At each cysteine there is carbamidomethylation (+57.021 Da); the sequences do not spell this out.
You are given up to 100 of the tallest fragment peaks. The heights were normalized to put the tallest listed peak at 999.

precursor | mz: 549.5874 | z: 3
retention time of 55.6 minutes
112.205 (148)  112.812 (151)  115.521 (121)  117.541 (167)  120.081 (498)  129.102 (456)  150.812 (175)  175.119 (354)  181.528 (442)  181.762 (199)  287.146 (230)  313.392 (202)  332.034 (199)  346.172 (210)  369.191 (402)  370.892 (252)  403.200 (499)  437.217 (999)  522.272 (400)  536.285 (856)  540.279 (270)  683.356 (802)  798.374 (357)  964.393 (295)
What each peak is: y1 (175.119) | y3 (437.217) | y4 (536.285) | y5 (683.356) | y6 (798.374) | b9 (964.393) | imm. F (120.081)
Candidate: AAMKMANMDFVFDR (90%)
Modifications: none; Bond coverage: 5 of 13; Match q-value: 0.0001; Organism: Homo sapiens; Observed mass: 1645.740 Da

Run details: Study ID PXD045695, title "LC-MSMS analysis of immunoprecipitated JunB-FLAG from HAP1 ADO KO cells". Species of origin: Homo sapiens. The sample: strain: HAP1; material: cells; genotype: ADO knockout, transfected with JUNB-FLAG plasmid; health: chronic myelogenous leukemia derived cell line; treatment: non-targeting control siRNA; dose: 25 nM siRNA; medium: IMDM; extract: JUNB-FLAG immunoprecipitation (Flag-Trap), Arg-C digest. The measurements used Orbitrap Eclipse as the mass spectrometer and HCD for fragmentation.